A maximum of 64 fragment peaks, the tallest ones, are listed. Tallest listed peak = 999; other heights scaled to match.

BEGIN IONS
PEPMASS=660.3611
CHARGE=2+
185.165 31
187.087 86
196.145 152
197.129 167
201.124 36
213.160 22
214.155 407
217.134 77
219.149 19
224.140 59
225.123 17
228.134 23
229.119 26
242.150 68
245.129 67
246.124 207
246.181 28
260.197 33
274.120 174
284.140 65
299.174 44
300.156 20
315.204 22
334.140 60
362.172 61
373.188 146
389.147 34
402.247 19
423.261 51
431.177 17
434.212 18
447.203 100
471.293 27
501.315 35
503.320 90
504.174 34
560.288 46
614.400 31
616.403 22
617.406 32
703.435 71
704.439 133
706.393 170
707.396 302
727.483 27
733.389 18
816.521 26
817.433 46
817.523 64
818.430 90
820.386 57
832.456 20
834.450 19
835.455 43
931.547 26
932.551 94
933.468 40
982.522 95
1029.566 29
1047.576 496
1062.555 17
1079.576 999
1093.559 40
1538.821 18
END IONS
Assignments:
| m/z | ion |
|---|---|
| 260.197 | y(2) +LK |
| 423.261 | y(3) +Y |
| 706.393 | y(5) +PW |
| 834.450 | y(6) +Q |
| 242.150 | b(2) +QI |
| 224.140 | b(2)-H2O |
| 225.123 | b(2)-NH3 |
| 214.155 | a(2) |
Proposed peptide: QIPFQPWYLK (99%)
Modified residues: none; Chemical formula: C67H94N14O14; Explained intensity: 15%; Bond coverage: 5 of 9; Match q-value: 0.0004; Source protein: Transmembrane 9 superfamily member 1 (EMP70, P32802); Taxon: Saccharomyces cerevisiae; Observed mass: 1318.708 Da; Residues whose order the peaks leave open: Q1-I2, P3-F4, P6-W7, L9-K10

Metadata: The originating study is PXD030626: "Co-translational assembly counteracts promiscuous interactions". Derived from Saccharomyces cerevisiae. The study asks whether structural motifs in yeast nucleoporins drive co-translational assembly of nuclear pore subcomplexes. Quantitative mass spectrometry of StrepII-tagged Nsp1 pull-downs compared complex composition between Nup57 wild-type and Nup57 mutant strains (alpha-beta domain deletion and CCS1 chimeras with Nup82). Sample conditions: material: affinity pull-down eluate. Proteolysis: trypsin. Instrument: Orbitrap Fusion Lumos. Multiply charged fragments may be listed at their singly charged m/z, since the data were charge-deconvoluted.